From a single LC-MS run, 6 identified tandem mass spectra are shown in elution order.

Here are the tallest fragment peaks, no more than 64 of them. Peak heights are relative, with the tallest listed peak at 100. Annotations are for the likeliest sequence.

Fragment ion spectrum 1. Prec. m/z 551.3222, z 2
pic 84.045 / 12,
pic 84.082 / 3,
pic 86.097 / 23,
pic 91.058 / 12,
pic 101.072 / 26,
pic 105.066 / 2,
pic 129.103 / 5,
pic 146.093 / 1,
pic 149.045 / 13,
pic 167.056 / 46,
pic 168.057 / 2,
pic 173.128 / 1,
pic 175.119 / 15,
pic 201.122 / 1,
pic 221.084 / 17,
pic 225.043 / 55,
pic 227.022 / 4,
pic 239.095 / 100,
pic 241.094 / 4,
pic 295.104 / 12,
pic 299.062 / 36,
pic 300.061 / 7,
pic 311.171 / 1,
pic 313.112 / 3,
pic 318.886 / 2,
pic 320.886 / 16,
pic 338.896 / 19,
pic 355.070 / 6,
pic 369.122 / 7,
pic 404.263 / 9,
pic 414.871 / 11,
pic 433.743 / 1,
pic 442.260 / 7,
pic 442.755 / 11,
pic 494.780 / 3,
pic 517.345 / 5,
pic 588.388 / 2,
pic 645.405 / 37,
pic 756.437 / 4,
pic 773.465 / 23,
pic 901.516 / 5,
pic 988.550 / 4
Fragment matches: 175.119 [y1], 404.263 [y3], 517.345 [y4], 588.388 [y5], 645.405 [y6], 773.465 [y7], 901.516 [y8], 988.550 [y9], 494.780 [y9++], 201.122 [b2], 756.437 [y7-NH3], 442.260 [y8-H2O++], 442.755 [y8-NH3++], 311.171 [b3-H2O], 173.128 [a2], 84.045 [Q-NH3 immonium], 84.082 [K-NH3 immonium], 86.097 [L/I immonium], 101.072 [Q immonium]
Rank 1: LSQQGAITKR
Est. probability: 99%
Cleavages seen: 8 of 9

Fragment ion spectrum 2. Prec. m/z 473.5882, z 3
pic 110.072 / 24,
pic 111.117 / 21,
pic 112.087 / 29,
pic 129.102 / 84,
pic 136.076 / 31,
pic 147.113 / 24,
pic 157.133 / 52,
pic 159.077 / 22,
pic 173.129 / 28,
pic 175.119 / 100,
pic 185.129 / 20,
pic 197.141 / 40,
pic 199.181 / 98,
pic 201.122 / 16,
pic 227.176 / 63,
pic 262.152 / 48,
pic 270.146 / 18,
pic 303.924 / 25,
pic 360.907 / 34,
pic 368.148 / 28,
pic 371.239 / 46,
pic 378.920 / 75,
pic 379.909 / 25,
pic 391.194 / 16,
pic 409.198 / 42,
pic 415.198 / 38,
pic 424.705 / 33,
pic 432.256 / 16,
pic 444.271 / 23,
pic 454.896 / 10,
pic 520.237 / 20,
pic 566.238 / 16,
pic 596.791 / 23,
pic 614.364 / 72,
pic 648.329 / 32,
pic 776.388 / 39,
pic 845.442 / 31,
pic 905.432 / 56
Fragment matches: 175.119 [y1], 262.152 [y2], 391.194 [y3], 520.237 [y4], 648.329 [y5], 776.388 [y6], 905.432 [y7], 596.791 [y10++], 227.176 [b2], 199.181 [a2], 112.087 [R-NH3 immonium]
Rank 1: IISSIEQKEESR
Est. probability: 99%
Cleavages seen: 8 of 11

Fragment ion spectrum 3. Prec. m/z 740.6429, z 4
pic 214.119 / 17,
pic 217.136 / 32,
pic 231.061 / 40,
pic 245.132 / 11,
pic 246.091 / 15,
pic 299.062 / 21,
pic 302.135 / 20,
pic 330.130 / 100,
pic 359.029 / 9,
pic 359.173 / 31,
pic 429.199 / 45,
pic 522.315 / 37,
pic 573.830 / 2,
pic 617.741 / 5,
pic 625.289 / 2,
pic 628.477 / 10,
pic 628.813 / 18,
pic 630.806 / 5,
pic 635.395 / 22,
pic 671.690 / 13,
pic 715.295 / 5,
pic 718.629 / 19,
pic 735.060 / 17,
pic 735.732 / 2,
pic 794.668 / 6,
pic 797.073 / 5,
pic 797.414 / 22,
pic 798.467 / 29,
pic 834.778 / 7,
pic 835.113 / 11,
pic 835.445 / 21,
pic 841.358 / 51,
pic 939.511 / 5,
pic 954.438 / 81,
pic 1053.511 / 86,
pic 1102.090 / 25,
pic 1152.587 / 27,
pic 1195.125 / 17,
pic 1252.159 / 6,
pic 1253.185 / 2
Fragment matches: 522.315 [y4], 635.395 [y5], 798.467 [y6], 939.511 [y15++], 1102.090 [y18++], 735.060 [y18+++], 1195.125 [y20++], 797.073 [y20+++], 834.778 [y21+++], 245.132 [b2], 359.173 [b3], 217.136 [a2], 835.113 [y21+++ M+1], 835.445 [y21+++ M+2]
Rank 1: IMNVLGEPIDERGEIKTEHYLPIHR
Est. probability: 90%
Cleavages seen: 9 of 24

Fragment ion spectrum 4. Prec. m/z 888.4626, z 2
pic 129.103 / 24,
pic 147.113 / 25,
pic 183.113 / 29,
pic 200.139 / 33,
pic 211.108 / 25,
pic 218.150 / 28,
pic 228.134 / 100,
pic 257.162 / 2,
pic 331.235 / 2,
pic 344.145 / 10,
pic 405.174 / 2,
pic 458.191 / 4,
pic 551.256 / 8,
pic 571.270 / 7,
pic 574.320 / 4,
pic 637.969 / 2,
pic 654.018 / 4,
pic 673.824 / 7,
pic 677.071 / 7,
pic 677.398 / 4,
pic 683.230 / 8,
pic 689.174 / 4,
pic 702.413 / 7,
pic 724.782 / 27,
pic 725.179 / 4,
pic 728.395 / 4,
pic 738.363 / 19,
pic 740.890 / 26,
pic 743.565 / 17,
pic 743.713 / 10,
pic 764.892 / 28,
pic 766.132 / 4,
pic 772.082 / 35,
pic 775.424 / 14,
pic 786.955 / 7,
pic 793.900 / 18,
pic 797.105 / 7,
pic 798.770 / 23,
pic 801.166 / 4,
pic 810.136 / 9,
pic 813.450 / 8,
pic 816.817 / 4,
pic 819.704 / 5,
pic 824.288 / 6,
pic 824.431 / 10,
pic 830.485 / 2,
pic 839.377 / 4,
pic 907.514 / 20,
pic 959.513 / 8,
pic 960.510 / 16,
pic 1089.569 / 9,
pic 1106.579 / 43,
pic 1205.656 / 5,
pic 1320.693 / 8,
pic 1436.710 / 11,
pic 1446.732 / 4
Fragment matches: 147.113 [y1], 218.150 [y2], 331.235 [y3], 574.320 [y5], 702.413 [y6], 830.485 [y7], 959.513 [y8], 1106.579 [y9], 1205.656 [y10], 1320.693 [y11], 228.134 [b2], 571.270 [b5], 129.103 [y1-H2O], 813.450 [y7-NH3], 1089.569 [y9-NH3], 211.108 [b2-NH3], 200.139 [a2], 257.162 [int. QK], 344.145 [int. LDD], 458.191 [int. NLDD]
Rank 1: LNLDDVFEQKNEIAK
Est. probability: 99%
Cleavages seen: 11 of 14; From protein: Hypersensitive-induced response protein 3 (HIR3, Q9SRH6); Organism: Arabidopsis thaliana

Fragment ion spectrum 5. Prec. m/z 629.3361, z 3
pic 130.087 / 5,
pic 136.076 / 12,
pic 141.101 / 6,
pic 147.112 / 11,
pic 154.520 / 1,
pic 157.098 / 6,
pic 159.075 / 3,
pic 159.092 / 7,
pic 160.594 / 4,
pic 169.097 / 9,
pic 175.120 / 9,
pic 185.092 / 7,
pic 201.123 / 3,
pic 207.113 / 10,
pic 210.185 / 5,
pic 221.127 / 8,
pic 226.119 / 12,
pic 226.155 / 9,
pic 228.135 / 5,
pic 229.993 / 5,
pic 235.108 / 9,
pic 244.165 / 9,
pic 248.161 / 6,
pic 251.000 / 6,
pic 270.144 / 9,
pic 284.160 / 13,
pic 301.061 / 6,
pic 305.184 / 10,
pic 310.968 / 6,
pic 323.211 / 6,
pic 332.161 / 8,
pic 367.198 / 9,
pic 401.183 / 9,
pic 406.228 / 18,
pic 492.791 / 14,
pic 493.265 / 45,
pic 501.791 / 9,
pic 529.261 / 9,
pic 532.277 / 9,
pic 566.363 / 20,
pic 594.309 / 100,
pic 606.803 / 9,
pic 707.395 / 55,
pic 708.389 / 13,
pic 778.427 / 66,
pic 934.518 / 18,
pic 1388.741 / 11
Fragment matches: 147.112 [y1], 248.161 [y2], 305.184 [y3], 406.228 [y4], 493.265 [y5], 594.309 [y6], 707.395 [y7], 778.427 [y8], 934.518 [y10], 235.108 [b2], 130.087 [y1-NH3], 532.277 [b5-H2O], 207.113 [a2], 141.101 [int. PA-CO], 157.098 [int. GV], 159.075 [int. TG], 169.097 [int. PA], 185.092 [int. SP], 201.123 [int. SI], 226.119 [int. PAG], 228.135 [int. AGV], 332.161 [int. FSP]
Rank 1: FSITTFSPAGVAITSTGTK
Est. probability: 99%
Cleavages seen: 10 of 18

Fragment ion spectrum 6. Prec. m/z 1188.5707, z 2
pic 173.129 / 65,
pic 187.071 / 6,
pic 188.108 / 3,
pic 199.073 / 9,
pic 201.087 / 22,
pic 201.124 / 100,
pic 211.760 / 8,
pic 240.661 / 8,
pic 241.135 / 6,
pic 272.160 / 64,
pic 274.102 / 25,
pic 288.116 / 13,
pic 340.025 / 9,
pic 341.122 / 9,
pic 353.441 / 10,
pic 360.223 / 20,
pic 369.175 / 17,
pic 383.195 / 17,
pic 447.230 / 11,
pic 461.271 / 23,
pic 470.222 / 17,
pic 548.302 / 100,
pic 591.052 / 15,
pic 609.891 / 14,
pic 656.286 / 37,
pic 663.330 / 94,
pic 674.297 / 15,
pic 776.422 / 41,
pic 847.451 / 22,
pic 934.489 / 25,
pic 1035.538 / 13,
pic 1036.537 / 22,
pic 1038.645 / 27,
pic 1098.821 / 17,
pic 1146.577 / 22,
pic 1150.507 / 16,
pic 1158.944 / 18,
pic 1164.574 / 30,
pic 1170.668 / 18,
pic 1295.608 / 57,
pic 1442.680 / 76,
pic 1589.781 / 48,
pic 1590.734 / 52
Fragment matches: 360.223 [y3], 461.271 [y4], 548.302 [y5], 663.330 [y6], 776.422 [y7], 847.451 [y8], 934.489 [y9], 1035.538 [y10], 1164.574 [y11], 1295.608 [y12], 1442.680 [y13], 201.124 [b2], 272.160 [b3], 674.297 [b7], 1146.577 [y11-H2O], 383.195 [b4-H2O], 470.222 [b5-H2O], 656.286 [b7-H2O], 173.129 [a2], 187.071 [int. EG], 201.087 [int. AE], 274.102 [int. SEG], 288.116 [int. AES]
Rank 1: SLAESEGLFFMETSALDSTNVK
Est. probability: 99%
Cleavages seen: 14 of 21

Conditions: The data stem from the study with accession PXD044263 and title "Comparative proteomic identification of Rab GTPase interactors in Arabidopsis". Sample organism: Arabidopsis thaliana. Experimental condition: strain: Col-0; material: roots; treatment: naphthyl acetic acid; dose: 5 µM; time: 3 days after treatment (17 days growth); medium: 0.3x Murashige and Skoog, 1% sucrose, liquid; extract: anti-GFP co-immunoprecipitation of crosslinked microsomes. Protease: trypsin. The instrument in this experiment was Q Exactive.